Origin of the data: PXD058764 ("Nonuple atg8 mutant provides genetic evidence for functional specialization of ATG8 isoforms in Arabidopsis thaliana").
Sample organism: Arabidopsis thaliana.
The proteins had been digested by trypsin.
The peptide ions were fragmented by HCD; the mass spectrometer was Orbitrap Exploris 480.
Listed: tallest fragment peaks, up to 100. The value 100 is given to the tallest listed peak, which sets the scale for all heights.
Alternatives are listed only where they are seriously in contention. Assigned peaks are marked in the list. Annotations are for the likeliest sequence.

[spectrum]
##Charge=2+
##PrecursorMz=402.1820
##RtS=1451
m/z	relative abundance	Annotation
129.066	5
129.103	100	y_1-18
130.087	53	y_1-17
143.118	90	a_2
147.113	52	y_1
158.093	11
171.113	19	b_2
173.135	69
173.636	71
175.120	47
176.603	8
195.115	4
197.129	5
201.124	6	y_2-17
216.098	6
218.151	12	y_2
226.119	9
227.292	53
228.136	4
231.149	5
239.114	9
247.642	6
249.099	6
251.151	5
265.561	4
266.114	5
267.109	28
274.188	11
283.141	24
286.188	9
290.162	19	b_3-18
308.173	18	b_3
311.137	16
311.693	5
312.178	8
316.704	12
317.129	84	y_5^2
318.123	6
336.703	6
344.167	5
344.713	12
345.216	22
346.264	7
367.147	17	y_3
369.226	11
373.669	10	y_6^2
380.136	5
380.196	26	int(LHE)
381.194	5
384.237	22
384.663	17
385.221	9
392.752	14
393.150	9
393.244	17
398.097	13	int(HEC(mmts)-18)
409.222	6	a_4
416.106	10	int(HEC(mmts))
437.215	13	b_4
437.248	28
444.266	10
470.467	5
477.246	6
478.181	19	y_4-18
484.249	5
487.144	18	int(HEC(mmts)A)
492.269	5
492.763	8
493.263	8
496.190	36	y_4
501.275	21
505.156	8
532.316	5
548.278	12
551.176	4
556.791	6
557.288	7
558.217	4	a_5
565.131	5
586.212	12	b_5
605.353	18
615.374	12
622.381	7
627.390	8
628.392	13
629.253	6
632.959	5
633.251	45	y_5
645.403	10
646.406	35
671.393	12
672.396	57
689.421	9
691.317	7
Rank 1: GLHEC(mmts)AK
Chance of being right: 99%
Modifications: methylthio (MMTS) blocking on C5
Calculated mass: 802.3466 Da
Precursor error: +3.6 ppm
Matched intensity: 42%
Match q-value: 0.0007
Order not shown by the fragments: none